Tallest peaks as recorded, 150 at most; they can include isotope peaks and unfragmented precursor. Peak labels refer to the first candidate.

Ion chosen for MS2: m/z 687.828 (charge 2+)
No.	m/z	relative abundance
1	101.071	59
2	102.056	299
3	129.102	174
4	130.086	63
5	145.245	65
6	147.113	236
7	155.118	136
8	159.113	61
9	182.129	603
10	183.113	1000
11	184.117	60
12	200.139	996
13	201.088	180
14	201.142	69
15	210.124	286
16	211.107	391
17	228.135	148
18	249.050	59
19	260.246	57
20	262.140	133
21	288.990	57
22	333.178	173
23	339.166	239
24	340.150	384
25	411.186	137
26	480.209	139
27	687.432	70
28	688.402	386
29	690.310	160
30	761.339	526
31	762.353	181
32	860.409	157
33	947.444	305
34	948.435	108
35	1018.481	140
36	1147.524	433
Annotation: y1 +K 147.11 | y2 +D 262.14 | y3 +A 333.18 | y6 +NNE 690.31 | y7 +A 761.34 | y8 +V 860.41 | y9 +S 947.44 | y10 +A 1018.48 | y11 +E 1147.52 | b2 +QV 228.14 | y1-H2O 129.10 | y1-NH3 130.09 | b2-H2O 210.12 | b2-NH3 211.11 | b3-H2O 339.17 | b3-NH3 340.15 | b4-NH3 411.19 | a1 101.07 | a2 200.14 | int EA 201.09 | imm(E) 102.06 | a2 isotope 201.14
Candidates:
1. QVEASVANNEADK | 99%
Share of listed intensity explained: 66%
Backbone bonds with an ion: 9 of 12
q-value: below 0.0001
Taxon: Bacillus subtilis
Neutral mass: 1373.641 Da

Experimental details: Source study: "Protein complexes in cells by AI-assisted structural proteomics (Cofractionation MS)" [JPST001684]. The sample material stems from Bacillus subtilis subsp. subtilis str. 168. Conditions of this sample: strain: 168. Proteolysis: trypsin. Spectra from Q Exactive.